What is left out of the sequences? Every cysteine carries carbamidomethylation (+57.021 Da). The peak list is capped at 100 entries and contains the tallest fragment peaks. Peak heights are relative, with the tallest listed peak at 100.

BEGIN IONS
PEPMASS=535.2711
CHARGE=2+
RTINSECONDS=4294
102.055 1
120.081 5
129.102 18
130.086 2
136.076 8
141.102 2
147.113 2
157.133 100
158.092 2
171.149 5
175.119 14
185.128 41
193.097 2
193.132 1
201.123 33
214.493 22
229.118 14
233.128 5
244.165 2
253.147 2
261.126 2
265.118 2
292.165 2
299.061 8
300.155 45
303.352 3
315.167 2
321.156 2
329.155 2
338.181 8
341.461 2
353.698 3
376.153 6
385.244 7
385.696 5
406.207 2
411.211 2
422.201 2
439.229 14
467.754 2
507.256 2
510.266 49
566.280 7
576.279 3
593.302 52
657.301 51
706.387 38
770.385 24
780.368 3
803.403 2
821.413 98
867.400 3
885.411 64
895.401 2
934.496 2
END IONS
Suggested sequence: ALDIM[Oxidation]ATYR (prob. 99%)
Modified residues: oxidation on M5; Mass error: +0.2 ppm; Intensity explained: 85%; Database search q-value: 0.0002; From protein: Inosine-5'-monophosphate dehydrogenase (guaB, B9L902); Measured neutral mass: 1068.528 Da
Fragment ions:
175.12,y1
338.18,y2
439.23,y3
510.27,y4
657.30,y5
329.16,y5 2+
770.39,y6
385.70,y6 2+
885.41,y7
185.13,b2
300.16,b3
158.09,y1-NH3
321.16,y2-NH3
422.20,y3-NH3
593.30,y5-CH4SO
706.39,y6-CH4SO
353.70,y6-CH4SO 2+
821.41,y7-CH4SO
867.40,y7-H2O
934.50,y8-CH4SO
157.13,a2
201.12,internal LD-CO
229.12,internal LD
261.13,internal IM[Oxidation]
265.12,internal TY
376.15,internal DIM[Oxidation]
136.08,Imm-Y

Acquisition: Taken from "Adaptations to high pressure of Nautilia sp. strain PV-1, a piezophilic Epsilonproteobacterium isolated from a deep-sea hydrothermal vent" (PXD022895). Species sampled: Nautilia sp. PV-1. Experimental condition: strain: PV-1; material: cells; genome: NZ_CP026530. Digestion was done with trypsin. Acquired on Q Exactive HF.